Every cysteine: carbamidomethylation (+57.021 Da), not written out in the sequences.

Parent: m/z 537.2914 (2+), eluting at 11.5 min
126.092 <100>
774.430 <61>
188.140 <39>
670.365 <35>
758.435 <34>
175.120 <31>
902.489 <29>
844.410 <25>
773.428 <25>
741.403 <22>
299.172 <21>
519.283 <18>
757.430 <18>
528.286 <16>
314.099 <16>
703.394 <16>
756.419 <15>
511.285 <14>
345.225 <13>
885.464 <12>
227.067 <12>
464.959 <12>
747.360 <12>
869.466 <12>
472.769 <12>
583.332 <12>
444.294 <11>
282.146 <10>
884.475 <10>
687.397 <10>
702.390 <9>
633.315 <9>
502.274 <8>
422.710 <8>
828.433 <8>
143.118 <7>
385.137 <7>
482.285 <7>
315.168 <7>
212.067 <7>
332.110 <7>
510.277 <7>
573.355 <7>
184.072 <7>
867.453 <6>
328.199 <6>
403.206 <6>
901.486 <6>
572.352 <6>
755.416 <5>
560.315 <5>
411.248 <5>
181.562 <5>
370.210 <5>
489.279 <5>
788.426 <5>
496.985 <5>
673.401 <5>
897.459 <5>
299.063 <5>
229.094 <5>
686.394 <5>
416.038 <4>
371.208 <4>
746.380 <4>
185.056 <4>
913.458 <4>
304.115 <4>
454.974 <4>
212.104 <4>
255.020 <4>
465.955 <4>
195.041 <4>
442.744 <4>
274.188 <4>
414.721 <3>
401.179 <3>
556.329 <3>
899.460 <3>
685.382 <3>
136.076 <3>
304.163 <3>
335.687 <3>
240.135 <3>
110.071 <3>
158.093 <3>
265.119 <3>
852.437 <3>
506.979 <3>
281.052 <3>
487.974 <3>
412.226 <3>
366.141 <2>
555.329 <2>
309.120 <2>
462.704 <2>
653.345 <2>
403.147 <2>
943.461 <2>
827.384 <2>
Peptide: ERDLASGK(ac)R (confidence 90%)
Molecular formula: C43H76N16O16; Calculated monoisotopic mass: 1072.5625 Da; Precursor error: +5.3 ppm; Matched intensity: 22%; Protein: Mitochondrial import inner membrane translocase subunit TIM44 (TIM44, Q01852); Location: 185-193; Order not fixed by the main ion series: S6-G7
Ions assigned: [(126.092, "immonium K(ac)-17"), (143.118, "immonium K(ac)"), (158.093, "y_1-17"), (175.120, "y_1"), (328.199, "y_2-17"), (345.225, "y_2"), (401.179, "b_3"), (472.769, "y_8^2"), (489.279, "y_4"), (528.286, "parent-18^2"), (560.315, "y_5"), (673.401, "y_6"), (788.426, "y_7"), (899.460, "b_8")]

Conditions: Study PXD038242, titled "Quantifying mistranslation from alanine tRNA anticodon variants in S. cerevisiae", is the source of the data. Sample: Saccharomyces cerevisiae. Protein digestion was performed with trypsin. Note that the data were acquired on Orbitrap Eclipse with HCD fragmentation.